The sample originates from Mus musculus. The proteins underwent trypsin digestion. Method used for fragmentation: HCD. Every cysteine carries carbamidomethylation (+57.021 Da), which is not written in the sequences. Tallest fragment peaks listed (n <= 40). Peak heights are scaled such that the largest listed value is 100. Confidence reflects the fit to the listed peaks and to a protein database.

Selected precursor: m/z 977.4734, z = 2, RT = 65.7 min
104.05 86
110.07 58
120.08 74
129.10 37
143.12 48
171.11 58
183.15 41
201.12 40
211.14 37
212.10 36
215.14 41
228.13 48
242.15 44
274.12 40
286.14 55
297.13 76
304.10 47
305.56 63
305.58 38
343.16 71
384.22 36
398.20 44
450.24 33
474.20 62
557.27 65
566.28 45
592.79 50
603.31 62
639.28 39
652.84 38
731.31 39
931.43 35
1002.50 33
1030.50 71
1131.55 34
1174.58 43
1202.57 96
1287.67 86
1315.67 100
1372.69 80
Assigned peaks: 1315.67 -> b12, 1202.57 -> b11, 104.05 -> immonium M, 1287.67 -> a12, 1372.69 -> b13, 297.13 -> y2, 120.08 -> immonium F, 1030.50 -> b9, 343.16 -> int. GIGD, 557.27 -> b10-H2O²⁺, 171.11 -> int. IG, 286.14 -> int. IGD, 592.79 -> b11-H2O²⁺, 143.12 -> int. IG-CO, 228.13 -> int. GIG, 304.10 -> int. GDM, 566.28 -> b10²⁺, 242.15 -> int. AIG, 1174.58 -> a11, 274.12 -> int. LC, 201.12 -> int. VT, 731.31 -> b6, 639.28 -> y6, 931.43 -> b8, 1131.55 -> b10, 1002.50 -> a9
Sequences that fit:
1. ALCDRDVTVTAIGIGDMF (prob. 0.90)
PTMs: only the fixed ones; Formula: C83H136N22O28S2; Theoretical neutral mass: 1952.9336 Da; Share of listed intensity explained: 71%; From protein: Collagen alpha-2(VI) chain (Col6a2, Q02788); Species: Mus musculus; Precursor neutral mass: 1952.932 Da